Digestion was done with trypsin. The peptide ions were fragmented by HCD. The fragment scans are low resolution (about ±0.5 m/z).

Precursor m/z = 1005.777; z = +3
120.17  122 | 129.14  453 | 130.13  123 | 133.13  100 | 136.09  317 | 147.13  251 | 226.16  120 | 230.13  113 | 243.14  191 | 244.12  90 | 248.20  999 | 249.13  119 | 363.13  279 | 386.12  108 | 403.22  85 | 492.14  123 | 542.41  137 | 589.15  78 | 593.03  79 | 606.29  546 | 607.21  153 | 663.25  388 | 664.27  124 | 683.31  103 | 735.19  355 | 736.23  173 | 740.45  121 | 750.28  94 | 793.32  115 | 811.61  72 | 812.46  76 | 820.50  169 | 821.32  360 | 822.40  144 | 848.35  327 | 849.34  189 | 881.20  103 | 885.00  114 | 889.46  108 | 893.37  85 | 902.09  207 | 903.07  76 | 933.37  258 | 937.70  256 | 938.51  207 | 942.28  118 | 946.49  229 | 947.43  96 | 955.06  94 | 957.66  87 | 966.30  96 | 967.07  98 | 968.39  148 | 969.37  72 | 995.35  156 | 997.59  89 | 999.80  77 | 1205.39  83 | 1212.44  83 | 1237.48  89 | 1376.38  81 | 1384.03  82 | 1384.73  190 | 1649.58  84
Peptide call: VYREDSAFDEYC(+57.02)NKNQFLENEDTK picked at isotope +1
Estimated confidence: 0.99
Mods: carbamidomethylation on C12
Formula: C129H188N34O48S
Share of listed intensity explained: 73%
Bond coverage: 20 of 23
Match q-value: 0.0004
Measured neutral mass: 3014.309 Da (M+1 peak)
Identified fragments:
120.17  122 <immonium F> | 129.14  453 <y1-H2O> | 130.13  123 <unknown> | 133.13  100 <unknown> | 136.09  317 <immonium Y> | 147.13  251 <y1> | 226.16  120 <unknown> | 230.13  113 <y2-H2O> | 243.14  191 <unknown> | 244.12  90 <unknown> | 248.20  999 <y2> | 249.13  119 <unknown> | 363.13  279 <y3> | 386.12  108 <unknown> | 403.22  85 <unknown> | 492.14  123 <y4> | 542.41  137 <b9²⁺> | 589.15  78 <y5-NH3> | 593.03  79 <unknown> | 606.29  546 <y5> | 607.21  153 <y5 13C> | 663.25  388 <b5> | 664.27  124 <b5 13C> | 683.31  103 <y11²⁺ or y16³⁺> | 735.19  355 <y6> | 736.23  173 <y6 13C> | 740.45  121 <y12²⁺> | 750.28  94 <b6> | 793.32  115 <a7> | 811.61  72 <unknown> | 812.46  76 <unknown> | 820.50  169 <y13²⁺> | 821.32  360 <b7> | 822.40  144 <b7 13C> | 848.35  327 <y7> | 849.34  189 <y7 13C> | 881.20  103 <unknown> | 885.00  114 <b21³⁺> | 889.46  108 <b14²⁺> | 893.37  85 <y14-NH3²⁺ or y14-H2O²⁺> | 902.09  207 <y14²⁺> | 903.07  76 <unknown> | 933.37  258 <unknown> | 937.70  256 <unknown> | 938.51  207 <unknown> | 942.28  118 <unknown> | 946.49  229 <b15²⁺> | 947.43  96 <unknown> | 955.06  94 <unknown> | 957.66  87 <unknown> | 966.30  96 <y15²⁺> | 967.07  98 <unknown> | 968.39  148 <b8> | 969.37  72 <b8 13C> | 995.35  156 <y8> | 997.59  89 <unknown> | 999.80  77 <unknown> | 1205.39  83 <b19²⁺> | 1212.44  83 <b10> | 1237.48  89 <y10> | 1376.38  81 <y22²⁺> | 1384.03  82 <b22²⁺> | 1384.73  190 <unknown> | 1649.58  84 <b13>